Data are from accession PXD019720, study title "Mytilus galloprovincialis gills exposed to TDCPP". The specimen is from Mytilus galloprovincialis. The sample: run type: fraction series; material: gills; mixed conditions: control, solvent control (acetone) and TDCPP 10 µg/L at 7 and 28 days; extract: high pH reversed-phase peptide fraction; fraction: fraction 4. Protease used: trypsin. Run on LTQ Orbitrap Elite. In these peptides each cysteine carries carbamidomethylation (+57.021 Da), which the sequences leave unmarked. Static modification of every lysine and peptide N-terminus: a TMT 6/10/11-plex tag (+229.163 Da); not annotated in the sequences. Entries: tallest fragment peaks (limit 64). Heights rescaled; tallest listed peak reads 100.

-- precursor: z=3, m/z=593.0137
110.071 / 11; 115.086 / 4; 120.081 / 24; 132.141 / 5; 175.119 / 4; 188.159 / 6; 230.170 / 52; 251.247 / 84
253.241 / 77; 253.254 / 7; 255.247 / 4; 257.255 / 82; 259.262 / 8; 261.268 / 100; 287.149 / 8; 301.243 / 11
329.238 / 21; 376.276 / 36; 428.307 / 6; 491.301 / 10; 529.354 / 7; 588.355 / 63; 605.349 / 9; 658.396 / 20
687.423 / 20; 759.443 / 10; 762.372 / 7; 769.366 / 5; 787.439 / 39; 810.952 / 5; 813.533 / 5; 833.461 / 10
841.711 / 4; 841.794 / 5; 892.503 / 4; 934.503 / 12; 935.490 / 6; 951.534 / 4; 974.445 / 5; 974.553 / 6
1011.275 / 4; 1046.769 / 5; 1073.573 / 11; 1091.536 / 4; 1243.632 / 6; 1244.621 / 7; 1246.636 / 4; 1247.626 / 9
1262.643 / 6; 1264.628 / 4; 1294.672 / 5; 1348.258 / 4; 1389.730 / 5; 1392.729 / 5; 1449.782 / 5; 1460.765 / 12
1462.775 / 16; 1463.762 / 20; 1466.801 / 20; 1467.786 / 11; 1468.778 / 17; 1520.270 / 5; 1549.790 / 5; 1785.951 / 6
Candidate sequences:
#1 VVTEEFRVPDK 99%
Mods: only the fixed ones
Chemical formula: C75[13C]8H135N17[15N]2O23
Theoretical neutral mass: 1776.0187 Da
Mass error: +0.3 ppm
Explained intensity: 34%
Bonds covered: 10 of 10
Organism: Mytilus galloprovincialis
Residues whose order the peaks leave open: none
Ion assignments:
120.081,imm(F)
230.170,tag ion
301.243,a1
329.238,b1
376.276,y1
428.307,b2
491.301,y2
529.354,b3
588.355,y3
658.396,b4
687.423,y4
759.443,a5
787.439,b5
934.503,b6
1073.573,b7-NH3